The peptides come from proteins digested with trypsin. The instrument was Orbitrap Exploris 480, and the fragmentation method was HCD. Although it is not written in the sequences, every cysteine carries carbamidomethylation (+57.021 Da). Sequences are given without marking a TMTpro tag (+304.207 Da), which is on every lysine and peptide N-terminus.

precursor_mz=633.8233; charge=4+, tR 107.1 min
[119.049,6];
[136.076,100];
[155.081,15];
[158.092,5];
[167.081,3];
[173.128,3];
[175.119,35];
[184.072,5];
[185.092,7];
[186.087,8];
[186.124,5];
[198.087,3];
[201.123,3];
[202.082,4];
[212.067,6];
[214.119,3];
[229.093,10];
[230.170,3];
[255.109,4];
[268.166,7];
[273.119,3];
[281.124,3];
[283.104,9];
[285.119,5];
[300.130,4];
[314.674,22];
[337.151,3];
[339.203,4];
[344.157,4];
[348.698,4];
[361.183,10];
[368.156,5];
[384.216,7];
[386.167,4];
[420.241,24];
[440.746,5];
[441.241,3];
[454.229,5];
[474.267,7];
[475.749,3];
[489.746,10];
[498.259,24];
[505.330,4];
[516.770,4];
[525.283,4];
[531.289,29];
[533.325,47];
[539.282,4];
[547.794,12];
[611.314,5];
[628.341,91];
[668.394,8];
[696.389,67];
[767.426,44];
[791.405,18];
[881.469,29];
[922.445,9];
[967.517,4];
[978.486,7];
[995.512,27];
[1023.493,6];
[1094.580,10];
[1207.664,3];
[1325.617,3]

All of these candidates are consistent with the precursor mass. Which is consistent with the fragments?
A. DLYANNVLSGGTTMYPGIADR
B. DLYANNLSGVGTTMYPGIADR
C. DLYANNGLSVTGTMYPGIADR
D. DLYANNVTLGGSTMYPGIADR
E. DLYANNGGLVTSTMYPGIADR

Option A.

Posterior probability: 99%
Assignments: 136.08: imm(Y); 155.08: int PG; 158.09: y1-NH3; 173.13: int LS-CO; 175.12: y1; 184.07: int SGG-H2O; 186.09: int AN; 186.12: int NV-CO; 201.12: int LS; 202.08: int SGG; 214.12: int NV; 229.09: int NN; 268.17: int PGI; 273.12: y2-NH3; 300.13: int ANN; 314.67: y6++; 339.20: int PGIA; 344.16: y3-NH3; 361.18: y3; 420.24: b1; 454.23: int PGIAD; 474.27: y4; 505.33: a2; 531.29: y5; 533.33: b2; 611.31: y6-NH3; 628.34: y6; 668.39: a3; 696.39: b3; 767.43: b4; 791.41: y7; 881.47: b5; 922.45: y8; 967.52: a6; 978.49: b6-NH3; 995.51: b6; 1023.49: y9; 1094.58: b7; 1207.66: b8; 1325.62: y13